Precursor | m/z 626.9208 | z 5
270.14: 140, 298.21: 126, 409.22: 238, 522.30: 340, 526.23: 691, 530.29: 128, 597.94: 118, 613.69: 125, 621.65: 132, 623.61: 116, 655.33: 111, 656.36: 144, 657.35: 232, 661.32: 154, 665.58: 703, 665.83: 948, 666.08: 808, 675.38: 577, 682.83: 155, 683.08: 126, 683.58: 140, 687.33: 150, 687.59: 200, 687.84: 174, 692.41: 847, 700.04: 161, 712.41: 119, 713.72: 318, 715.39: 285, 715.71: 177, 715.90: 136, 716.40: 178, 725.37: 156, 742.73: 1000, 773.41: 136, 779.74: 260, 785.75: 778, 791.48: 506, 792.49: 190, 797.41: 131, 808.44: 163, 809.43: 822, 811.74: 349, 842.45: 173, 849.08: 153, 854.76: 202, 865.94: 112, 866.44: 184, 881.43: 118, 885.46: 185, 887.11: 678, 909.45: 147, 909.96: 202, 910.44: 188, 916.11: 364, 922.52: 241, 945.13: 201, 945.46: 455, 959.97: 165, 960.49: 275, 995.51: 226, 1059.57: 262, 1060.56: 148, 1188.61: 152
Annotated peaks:
* 409.22 = y3
* 522.30 = y4
* 692.41 = y6
* 791.48 = y7
* 922.52 = y8
* 1059.57 = y9
* 530.29 = y9^2
* 1188.61 = y10
* 808.44 = y14^2
* 865.94 = y15^2
* 909.45 = y16^2
* 959.97 = y17^2
* 995.51 = y18^2
* 811.74 = y22^3
* 854.76 = y23^3
* 887.11 = y24^3
* 916.11 = y25^3
* 945.13 = y26^3
* 298.21 = b3
* 675.38 = y6-17
* 866.44 = b9-18
* 909.96 = y16^2+i
Rank 1: ALLSSPEGEEKATSDADLKEHMVGIIFSR
Assignment confidence: 99%
Formula: C135H220N36O47S
Calculated mass: 3129.5652 Da
Precursor error: +0.8 ppm
Share of listed intensity explained: 35%
Bonds covered: 17 of 28
Precursor neutral mass: 3129.568 Da
Order not shown by the fragments: A1-L3, G8-K11, A16-K19, G24-I25, F27-R29

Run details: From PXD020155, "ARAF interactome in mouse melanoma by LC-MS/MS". Derived from Mus musculus. Sample conditions: strain: NRAS-mutated mouse melanoma cells; material: cultured melanoma cells; medium: HAM F-12 with 10% fetal bovine serum; extract: anti-ARAF immunoprecipitation, on-bead tryptic digest. For digestion, trypsin was used. The measurements used Q Exactive HF-X as the mass spectrometer and HCD for fragmentation.